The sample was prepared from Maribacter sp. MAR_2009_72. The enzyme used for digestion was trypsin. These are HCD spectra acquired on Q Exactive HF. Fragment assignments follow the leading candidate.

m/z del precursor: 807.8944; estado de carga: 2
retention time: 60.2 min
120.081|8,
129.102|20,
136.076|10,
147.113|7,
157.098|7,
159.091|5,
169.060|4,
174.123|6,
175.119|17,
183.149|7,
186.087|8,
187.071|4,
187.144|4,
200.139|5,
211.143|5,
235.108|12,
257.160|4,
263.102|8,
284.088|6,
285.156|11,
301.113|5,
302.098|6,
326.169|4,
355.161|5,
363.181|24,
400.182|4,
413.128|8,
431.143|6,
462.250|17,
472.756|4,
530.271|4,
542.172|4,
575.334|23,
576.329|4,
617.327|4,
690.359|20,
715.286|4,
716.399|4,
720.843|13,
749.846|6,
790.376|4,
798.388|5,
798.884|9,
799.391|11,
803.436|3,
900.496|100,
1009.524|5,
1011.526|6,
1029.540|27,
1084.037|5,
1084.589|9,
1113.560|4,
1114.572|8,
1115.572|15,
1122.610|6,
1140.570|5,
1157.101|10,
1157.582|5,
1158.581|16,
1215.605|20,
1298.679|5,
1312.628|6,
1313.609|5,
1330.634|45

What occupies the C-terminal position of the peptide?
Arginine (R).

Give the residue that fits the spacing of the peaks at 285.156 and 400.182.
The observed gap, 115.026, agrees with the residue mass of asparagine (N) with deamidation, 115.027.

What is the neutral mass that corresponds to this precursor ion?
A neutral mass of 1613.774 Da follows from (m/z − 1.00728) × 2.

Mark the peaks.
175.119 -> y(1); 363.181 -> y(3); 462.250 -> y(4); 575.334 -> y(5); 690.359 -> y(6); 900.496 -> y(8); 1029.540 -> y(9); 1158.581 -> y(10); 1215.605 -> y(11); 1330.634 -> y(12); 157.098 -> b(2); 285.156 -> b(3); 400.182 -> b(4); 715.286 -> b(7); 1011.526 -> y(9)-H2O; 1140.570 -> y(10)-H2O; 1312.628 -> y(12)-H2O; 1313.609 -> y(12)-NH3; 720.843 -> y(13)-H2O++; 749.846 -> y(14)-NH3++; 129.102 -> a(2); 257.160 -> a(3); 798.884 -> prec-H2O++; 169.060 -> GE-H2O internal; 183.149 -> PI-CO internal; 186.087 -> GQ internal; 187.071 -> GE internal; 211.143 -> PI internal; 284.088 -> N(+0.98)GE-H2O internal; 301.113 -> GQN(+0.98) internal; 302.098 -> N(+0.98)GE internal; 326.169 -> PID internal; 431.143 -> N(+0.98)GEE internal; 799.391 -> prec-H2O++ 13C

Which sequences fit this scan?
VGQN(+0.98)GEEPIDIVGMR
Assignment confidence: 99%
Competing matches: none

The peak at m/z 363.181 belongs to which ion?
m/z: 363.181 | Ion: y(3) | Description: the last 3 residues (GMR), charge 1+

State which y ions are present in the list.
y1, y3, y4, y5, y6, y8, y9, y10, y11 and y12.

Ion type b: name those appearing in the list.
b2, b3, b4 and b7.